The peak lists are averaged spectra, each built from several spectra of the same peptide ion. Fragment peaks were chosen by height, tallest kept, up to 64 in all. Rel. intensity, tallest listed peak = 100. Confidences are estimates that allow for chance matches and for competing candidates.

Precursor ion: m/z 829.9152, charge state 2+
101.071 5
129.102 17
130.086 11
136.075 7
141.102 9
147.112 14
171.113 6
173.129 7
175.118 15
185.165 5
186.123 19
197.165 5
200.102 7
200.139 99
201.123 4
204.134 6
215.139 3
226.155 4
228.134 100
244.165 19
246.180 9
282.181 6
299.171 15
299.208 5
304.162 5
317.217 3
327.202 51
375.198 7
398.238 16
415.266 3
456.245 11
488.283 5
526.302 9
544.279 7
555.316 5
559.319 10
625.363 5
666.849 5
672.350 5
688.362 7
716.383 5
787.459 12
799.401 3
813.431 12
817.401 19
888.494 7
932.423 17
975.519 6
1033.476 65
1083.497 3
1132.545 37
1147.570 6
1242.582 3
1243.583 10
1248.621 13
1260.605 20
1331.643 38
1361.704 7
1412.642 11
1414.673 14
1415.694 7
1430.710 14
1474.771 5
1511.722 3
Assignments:
1033.476  y9
1331.643  y12
1132.545  y10
1260.605  y11
817.401  y7
932.423  y8
398.238  internal VAQV
299.171  internal VAQ
175.118  y1
1430.710  y13
559.319  y5
1243.583  y11-NH3
375.198  y3
688.362  y6
488.283  y4
304.162  y2
101.071  immonium Q
201.123  a2
799.401  y7-H2O
Putative peptide: (cm)-GLVAQVTDEEALAER [very strong, 99%]
Mods: carboxymethylation on the N-terminus; Share of listed intensity explained: 35%; Backbone bonds with an ion: 13 of 14; Protein match: Tyrosine--tRNA ligase (tyrS, P0AGJ9); Order taken from the database: G1-L2

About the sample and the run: The sample under study is from Escherichia coli. Fragmentation: HCD.